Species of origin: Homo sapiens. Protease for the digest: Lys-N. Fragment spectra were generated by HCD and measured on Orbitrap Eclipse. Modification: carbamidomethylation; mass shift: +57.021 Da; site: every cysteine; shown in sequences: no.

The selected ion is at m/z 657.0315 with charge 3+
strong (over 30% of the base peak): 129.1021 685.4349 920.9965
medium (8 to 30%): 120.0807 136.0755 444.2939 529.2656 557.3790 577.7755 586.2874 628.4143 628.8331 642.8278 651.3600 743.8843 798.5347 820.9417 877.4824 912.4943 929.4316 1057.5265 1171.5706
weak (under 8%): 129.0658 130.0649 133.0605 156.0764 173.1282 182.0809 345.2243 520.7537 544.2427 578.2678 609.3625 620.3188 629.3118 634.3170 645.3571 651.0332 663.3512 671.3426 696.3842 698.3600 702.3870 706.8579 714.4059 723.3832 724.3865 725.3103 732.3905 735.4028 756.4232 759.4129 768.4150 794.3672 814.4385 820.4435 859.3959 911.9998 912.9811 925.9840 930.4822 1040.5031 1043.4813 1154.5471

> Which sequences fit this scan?
1) KSLERAEAGDNLGALVRGL, secure

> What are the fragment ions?
685.4349 is y7, 920.9965 is y18++, 586.2874 is b11++, 628.4143 is y6, 1171.5706 is b11, 912.4943 is y18-NH3++, 877.4824 is y17++, 557.3790 is y5, 529.2656 is b10++, 651.3600 is p-NH3+++, 577.7755 is b11-NH3++, 1057.5265 is b10, 444.2939 is y4, 642.8278 is b12++, 820.9417 is y16++, 651.0332 is p-H2O+++, 1154.5471 is b11-NH3, 671.3426 is b13++, 814.4385 is b7, 634.3170 is b12-NH3++, 520.7537 is b10-NH3++, 911.9998 is y18-H2O++, 129.0658 is int AG, 345.2243 is y3, 756.4232 is y15++, 706.8579 is b14++, 1040.5031 is b10-NH3